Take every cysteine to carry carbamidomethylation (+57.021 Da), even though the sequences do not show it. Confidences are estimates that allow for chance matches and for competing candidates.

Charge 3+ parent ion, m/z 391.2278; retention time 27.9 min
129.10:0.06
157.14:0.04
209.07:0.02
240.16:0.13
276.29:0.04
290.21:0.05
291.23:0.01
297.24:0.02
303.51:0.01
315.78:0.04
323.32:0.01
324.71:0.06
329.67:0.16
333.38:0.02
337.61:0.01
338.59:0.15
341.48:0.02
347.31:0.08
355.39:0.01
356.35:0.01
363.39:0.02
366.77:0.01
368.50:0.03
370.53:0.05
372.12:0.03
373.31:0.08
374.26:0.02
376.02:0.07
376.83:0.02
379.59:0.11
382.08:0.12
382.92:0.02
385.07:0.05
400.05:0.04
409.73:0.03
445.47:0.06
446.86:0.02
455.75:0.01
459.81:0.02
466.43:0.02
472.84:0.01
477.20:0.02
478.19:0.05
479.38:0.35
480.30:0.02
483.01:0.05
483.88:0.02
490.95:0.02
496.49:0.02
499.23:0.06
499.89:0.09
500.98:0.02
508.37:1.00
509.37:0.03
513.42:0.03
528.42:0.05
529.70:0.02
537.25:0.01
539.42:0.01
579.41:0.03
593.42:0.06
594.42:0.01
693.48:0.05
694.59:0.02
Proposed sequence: GVAHLTNPQVK[Label:13C(6)15N(2)], confident, 99%
Modified residues: a heavy SILAC label on K11; Theoretical neutral mass: 1170.6601 Da; Explained intensity: 49%; Cleavages seen: 6 of 10; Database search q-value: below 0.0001; Precursor neutral mass: 1170.662 Da
Ion assignments: a2 at 129.10; b2 at 157.14; b6^2 at 290.21; y5^2 at 297.24; y3 at 382.08; y3 M+1 at 382.92; b9^2 at 459.81; b5 at 478.19; y4 at 479.38; y4 M+1 at 480.30; y9^2 at 508.37; b6 at 579.41; y5 at 593.42; y5 M+1 at 594.42; b7 at 693.48

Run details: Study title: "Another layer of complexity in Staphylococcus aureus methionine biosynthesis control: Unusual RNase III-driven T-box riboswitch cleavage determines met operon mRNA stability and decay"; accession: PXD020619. The material is from Staphylococcus aureus subsp. aureus str. Newman. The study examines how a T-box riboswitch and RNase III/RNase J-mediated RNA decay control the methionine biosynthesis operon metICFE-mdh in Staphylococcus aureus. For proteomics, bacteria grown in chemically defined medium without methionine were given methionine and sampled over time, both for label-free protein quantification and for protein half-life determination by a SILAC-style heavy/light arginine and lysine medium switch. Cleavage enzyme: trypsin. Fragmentation technique: CID. Expect fragment mass errors of up to 0.5 m/z.